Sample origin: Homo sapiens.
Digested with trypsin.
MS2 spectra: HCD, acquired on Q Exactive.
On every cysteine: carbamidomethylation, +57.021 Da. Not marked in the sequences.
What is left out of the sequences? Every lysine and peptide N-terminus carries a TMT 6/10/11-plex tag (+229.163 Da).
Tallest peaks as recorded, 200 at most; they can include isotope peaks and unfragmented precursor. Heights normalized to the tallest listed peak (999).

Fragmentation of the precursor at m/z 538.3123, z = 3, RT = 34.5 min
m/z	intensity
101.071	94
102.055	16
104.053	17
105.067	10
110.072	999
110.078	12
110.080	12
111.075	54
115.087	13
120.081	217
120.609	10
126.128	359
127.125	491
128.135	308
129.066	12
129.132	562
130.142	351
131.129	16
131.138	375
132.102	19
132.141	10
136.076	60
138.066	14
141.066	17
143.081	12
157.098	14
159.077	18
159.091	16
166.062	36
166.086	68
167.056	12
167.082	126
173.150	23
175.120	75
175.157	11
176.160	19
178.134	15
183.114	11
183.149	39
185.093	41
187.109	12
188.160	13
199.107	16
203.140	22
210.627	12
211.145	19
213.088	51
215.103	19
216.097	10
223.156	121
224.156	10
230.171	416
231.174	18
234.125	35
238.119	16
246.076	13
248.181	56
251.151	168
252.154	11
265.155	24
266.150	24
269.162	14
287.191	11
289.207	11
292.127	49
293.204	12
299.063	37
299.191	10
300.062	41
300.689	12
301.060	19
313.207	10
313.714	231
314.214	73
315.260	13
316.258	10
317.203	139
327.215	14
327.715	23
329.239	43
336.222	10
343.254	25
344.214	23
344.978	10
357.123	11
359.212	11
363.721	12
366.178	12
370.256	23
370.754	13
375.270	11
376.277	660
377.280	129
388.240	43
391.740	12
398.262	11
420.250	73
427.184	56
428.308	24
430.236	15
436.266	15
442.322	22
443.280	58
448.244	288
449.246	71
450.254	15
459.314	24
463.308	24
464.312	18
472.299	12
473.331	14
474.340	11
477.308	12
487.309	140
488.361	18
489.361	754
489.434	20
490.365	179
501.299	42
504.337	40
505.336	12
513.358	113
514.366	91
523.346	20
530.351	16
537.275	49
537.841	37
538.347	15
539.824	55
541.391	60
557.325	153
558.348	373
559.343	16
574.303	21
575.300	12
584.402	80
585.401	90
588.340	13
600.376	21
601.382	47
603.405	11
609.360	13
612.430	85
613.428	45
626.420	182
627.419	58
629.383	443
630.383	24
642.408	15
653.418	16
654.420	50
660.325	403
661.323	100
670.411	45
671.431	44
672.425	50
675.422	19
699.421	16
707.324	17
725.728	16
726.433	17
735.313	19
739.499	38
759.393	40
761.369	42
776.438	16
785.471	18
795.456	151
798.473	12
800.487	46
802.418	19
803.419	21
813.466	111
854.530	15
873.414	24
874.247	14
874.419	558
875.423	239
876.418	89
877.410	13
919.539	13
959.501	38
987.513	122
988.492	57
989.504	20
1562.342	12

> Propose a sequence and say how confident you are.
SMPDVDLHLK, probability 0.99

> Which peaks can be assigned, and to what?
376.277 y(1) | 489.361 y(2) | 626.420 y(3) | 313.714 y(3)^2 | 739.499 y(4) | 370.256 y(4)^2 | 854.530 y(5) | 477.308 y(6)^2 | 317.203 b(1) | 448.244 b(2) | 660.325 b(4) | 759.393 b(5) | 874.419 b(6) | 987.513 b(7) | 430.236 b(2)-18 | 289.207 a(1) | 420.250 a(2) | 185.093 internal PD-28 | 187.109 internal DV-28 | 213.088 internal PD | 215.103 internal DV | 223.156 internal LH-28 | 251.151 internal LH | 366.178 internal DLH | 427.184 internal PDVD | 104.053 immonium M | 110.072 immonium H | 230.171 cleaved tag | 126.128 tag reporter | 127.125 tag reporter | 128.135 tag reporter | 129.132 tag reporter | 130.142 tag reporter | 131.138 tag reporter | 111.075 immonium H+i | 132.141 tag reporter+i | 231.174 cleaved tag+i | 252.154 internal LH+i | 314.214 y(3)^2+i | 370.754 y(4)^2+i | 377.280 y(1)+i | 449.246 b(2)+i | 450.254 b(2)+2i | 490.365 y(2)+i | 627.419 y(3)+i | 661.323 b(4)+i | 875.423 b(6)+i

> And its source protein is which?
Neuroblast differentiation-associated protein AHNAK (AHNAK, Q09666), residues 819 to 828.

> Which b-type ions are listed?
b1, b2, b4, b5, b6 and b7.